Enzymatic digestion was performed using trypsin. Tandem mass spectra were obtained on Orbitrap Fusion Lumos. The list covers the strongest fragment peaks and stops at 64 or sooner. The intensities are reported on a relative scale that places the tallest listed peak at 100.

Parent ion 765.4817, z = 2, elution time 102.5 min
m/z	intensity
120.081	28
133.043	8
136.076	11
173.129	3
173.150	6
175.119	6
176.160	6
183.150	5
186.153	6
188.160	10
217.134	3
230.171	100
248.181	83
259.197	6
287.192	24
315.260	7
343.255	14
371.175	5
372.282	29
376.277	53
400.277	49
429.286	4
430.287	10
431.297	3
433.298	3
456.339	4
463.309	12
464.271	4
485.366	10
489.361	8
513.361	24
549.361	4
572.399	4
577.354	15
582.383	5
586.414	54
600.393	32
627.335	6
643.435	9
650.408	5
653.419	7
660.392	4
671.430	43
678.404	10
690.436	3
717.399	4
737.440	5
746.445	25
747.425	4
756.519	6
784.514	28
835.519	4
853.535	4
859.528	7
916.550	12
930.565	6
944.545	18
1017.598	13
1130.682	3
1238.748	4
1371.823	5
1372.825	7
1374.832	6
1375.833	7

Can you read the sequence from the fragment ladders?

Precursor m/z = 765.4817, charge = 2+, neutral mass = 1528.949 Da.

y series, reading in from the C-terminus, initial value water plus a proton (19.018):
y1 376.277: +357.259 = K(+229.16)
y2 489.361: +113.084 = L/I
y3 586.414: +97.053 = P
y4 746.445: +160.031 = C(+57.02)
y5 859.528: +113.083 = L/I
y6 930.565: +71.037 = A
y7 1017.598: +87.033 = S
y8 1130.682: +113.084 = L/I
Delta (MH+ - last y): 399.27 = possibly A + V, or G + L/I, after taking off the terminal +229.16 (order not shown)

We read the b series from the N-terminus, starting from a proton (1.007):
b1 287.192: +286.185 = G with the terminal +229.16
b2 400.277: +113.085 = L/I
b3 513.361: +113.084 = L/I
b4 600.393: +87.032 = S
b5 671.430: +71.037 = A
b6 784.514: +113.084 = L/I
b7 944.545: +160.031 = C(+57.02)
Interval from the last b ion to the full peptide (MH+ less H2O): 567.40 = a gap of unknown composition

The match is the peptide (tmt)-GLISALC(cam)PLK(tmt). Its calculated mass is 1528.942 Da. Telling L from I takes more than these masses.

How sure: very high
Explained peaks: {"376.277": "y1+", "489.361": "y2+", "586.414": "y3+", "746.445": "y4+", "859.528": "y5+", "930.565": "y6+", "1017.598": "y7+", "1130.682": "y8+", "287.192": "b1+", "400.277": "b2+", "513.361": "b3+", "600.393": "b4+", "671.430": "b5+", "784.514": "b6+", "944.545": "b7+", "582.383": "b4-H2O+", "653.419": "b5-H2O+", "259.197": "a1+", "372.282": "a2+", "485.366": "a3+", "572.399": "a4+", "643.435": "a5+", "756.519": "a6+", "916.550": "a7+", "371.175": "int(LC(cam)P)", "133.043": "imm(C(cam))", "230.171": "tag ion"}